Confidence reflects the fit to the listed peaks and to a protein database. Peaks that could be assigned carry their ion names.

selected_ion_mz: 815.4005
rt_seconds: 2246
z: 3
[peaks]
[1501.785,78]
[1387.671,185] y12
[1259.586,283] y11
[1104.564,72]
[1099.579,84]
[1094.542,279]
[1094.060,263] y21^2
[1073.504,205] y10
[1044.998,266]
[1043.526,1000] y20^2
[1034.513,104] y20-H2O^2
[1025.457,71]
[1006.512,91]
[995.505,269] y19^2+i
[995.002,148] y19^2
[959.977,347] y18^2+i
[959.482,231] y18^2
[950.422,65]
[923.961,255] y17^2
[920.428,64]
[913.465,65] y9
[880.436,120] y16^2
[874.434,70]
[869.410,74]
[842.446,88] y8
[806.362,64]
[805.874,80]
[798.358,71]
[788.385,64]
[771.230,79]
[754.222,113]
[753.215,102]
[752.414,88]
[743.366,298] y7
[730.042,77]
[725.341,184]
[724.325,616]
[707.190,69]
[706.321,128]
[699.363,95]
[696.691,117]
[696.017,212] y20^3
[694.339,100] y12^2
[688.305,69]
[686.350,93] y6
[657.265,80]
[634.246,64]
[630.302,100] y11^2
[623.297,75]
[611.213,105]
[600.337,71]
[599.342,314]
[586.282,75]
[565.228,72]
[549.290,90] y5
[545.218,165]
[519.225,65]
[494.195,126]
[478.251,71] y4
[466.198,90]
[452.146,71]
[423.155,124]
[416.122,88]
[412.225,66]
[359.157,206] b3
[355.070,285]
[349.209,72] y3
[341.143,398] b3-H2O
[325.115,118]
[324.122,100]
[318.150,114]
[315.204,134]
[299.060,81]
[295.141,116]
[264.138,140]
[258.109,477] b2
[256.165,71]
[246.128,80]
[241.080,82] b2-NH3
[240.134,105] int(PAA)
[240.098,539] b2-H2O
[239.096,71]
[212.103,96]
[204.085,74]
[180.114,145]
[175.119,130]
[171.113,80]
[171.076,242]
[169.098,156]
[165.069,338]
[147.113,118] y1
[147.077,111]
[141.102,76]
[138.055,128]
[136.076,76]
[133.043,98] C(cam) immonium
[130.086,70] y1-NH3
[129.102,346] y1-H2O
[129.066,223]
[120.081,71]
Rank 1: EQTPAASSTAIKWC[Carbamidomethyl]AVGHAETTK 99%
Modified residues: carbamidomethylation on C14 | Calculated mass: 2443.1802 Da | Mass error: -0.2 ppm | Intensity explained: 46% | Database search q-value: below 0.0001 | Neutral mass: 2443.180 Da | Stretches of unproven order: E1-Q2, S8-I11

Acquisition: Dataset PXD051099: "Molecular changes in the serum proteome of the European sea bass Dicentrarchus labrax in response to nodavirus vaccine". The sample was sourced from Dicentrarchus labrax. Sample conditions: material: blood serum. Digestion: trypsin. Measured on Orbitrap Exploris 480.